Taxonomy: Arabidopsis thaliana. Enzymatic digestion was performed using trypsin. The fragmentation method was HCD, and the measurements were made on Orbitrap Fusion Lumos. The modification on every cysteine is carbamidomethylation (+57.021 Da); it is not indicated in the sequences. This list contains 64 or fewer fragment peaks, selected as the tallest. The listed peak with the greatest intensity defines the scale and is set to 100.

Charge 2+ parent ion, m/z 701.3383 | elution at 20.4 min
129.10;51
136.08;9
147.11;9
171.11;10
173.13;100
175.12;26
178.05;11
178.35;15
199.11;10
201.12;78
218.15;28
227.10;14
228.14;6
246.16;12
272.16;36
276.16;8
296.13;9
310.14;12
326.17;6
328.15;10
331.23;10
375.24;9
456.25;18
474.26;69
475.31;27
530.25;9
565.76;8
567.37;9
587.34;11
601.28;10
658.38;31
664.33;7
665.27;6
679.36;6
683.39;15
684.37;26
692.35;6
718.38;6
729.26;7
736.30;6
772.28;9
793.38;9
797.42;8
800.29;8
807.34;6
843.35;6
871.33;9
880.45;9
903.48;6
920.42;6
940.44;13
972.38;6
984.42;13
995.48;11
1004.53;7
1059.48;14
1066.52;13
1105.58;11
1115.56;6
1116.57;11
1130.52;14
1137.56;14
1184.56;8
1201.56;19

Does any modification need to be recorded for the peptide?
Affirmative: oxidation on M6.

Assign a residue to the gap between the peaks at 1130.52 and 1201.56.
Gap: 71.04 | Match: alanine (A) | Residue mass: 71.04

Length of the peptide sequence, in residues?
It has 13 residues.

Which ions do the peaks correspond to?
* 218.15 = y_2 +KA
* 331.23 = y_3 +L
* 567.37 = y_5 +HV
* 797.42 = y_7 +DD
* 1059.48 = y_9 +DM(+15.99)
* 530.25 = y_9++
* 1130.52 = y_10 +A
* 565.76 = y_10++
* 1201.56 = y_11 +A
* 601.28 = y_11++
* 201.12 = b_2 +SL
* 272.16 = b_3 +A
* 972.38 = b_9
* 880.45 = y_8-CH4SO
* 995.48 = y_9-CH4SO
* 1066.52 = y_10-CH4SO
* 1137.56 = y_11-CH4SO
* 173.13 = a_2
* 692.35 = precursor-H2O++

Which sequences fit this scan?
{"SLAADM(+15.99)DDHVLKA": "99%"}